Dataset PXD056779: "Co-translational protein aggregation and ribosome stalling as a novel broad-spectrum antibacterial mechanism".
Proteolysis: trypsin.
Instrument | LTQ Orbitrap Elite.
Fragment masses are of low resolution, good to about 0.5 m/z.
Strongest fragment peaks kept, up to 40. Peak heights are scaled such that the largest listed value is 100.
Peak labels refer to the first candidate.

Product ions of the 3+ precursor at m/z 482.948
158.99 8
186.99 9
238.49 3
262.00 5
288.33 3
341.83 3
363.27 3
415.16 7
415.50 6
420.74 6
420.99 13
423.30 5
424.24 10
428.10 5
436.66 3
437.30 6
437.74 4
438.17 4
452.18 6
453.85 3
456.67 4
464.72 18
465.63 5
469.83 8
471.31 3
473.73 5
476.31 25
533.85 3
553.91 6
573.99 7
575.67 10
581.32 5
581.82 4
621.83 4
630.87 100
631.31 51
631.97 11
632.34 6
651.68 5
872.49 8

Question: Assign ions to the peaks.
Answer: y2 +SR 262.00; y3 +T 363.27; y4 +I 476.31; y11^2+ 581.32; y12^2+ +V 630.87; y12^3+ 420.99; b2 +SV 186.99; b9 872.49; b9^2+ 436.66; a2 158.99

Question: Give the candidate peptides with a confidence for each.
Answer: SVVNSSGKLVITSR
Confidence: 99%